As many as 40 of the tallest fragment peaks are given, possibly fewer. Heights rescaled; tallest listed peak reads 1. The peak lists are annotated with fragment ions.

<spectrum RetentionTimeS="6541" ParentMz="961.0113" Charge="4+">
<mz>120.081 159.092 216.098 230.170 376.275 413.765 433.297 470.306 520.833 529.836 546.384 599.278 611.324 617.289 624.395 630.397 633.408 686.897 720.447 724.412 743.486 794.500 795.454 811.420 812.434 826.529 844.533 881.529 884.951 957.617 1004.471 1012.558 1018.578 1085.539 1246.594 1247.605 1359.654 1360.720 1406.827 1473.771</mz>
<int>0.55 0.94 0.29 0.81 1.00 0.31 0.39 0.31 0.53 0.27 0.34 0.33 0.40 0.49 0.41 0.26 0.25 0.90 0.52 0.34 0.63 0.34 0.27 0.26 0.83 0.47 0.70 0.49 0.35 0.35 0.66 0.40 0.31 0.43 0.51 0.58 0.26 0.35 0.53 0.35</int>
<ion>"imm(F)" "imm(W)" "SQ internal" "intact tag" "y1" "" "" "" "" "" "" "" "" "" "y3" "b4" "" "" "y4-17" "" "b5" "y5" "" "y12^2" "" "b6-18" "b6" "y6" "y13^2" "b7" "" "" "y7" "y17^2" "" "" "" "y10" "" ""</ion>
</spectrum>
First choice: (tmt)-VLSTLTITENAWLSQSVFTC(cam)NVEHSGLTFK(tmt)
P(correct): 90%
Modifications: a TMT 6/10/11-plex tag on the N-terminus, carbamidomethylation on C20 and a TMT 6/10/11-plex tag on K30 | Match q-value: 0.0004 | From protein: Ig-like domain-containing protein (A0ABI7Y275) | Residues: 156-185 | Protein's organism: Felis catus | Order not shown by the fragments: V1-T4, T8-L13, S14-V17, T19-C20, N21-E23, G26-L27, T28-F29
Another precursor seems to contribute: (tmt)-GIESGSEDLEILPSGLAFISSGLK(tmt) [z=3] - y3 546.384, y4 633.408, b8 1004.471, b10 1246.594

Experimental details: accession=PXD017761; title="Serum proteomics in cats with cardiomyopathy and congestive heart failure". Derived from Felis catus. Sample conditions: material: serum. Proteins were proteolysed with trypsin. Instrument of acquisition: Q Exactive.